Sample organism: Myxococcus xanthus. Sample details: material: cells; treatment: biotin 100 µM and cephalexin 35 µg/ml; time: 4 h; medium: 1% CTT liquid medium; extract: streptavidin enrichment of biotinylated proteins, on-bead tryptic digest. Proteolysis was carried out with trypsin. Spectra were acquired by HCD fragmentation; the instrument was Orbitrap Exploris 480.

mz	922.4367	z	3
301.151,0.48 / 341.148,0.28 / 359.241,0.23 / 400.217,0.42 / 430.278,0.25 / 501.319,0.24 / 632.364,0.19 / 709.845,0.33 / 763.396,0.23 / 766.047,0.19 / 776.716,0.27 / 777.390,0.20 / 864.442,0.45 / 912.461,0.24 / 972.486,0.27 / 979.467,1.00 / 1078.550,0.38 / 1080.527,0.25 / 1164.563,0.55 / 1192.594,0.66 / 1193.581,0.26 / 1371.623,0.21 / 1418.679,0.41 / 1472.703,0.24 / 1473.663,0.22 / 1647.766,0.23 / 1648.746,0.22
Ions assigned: b3 301.15, int. NPE 341.15, y3 359.24, b4 400.22, y4 430.28, y5 501.32, y6 632.36, y13++ 709.85, y7 763.40, y8 864.44, y9 979.47, y10 1078.55, y11 1192.59, y13 1418.68, y15 1647.77
Plausible peptides:
- SVNVFAGLC[+57.0215]AVDNPENVDTMMAALAR (very strong)
PTMs: carbamidomethylation on C9
Elemental formula: C116H189N33O39S3
Theoretical neutral mass: 2764.2983 Da
Precursor mass error: -3.6 ppm
Explained intensity: 65%
Bonds covered: 13 of 25
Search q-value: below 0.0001
Order taken from the database: S1-N3, F5-V11, D12-N13, P14-E15, L24-R26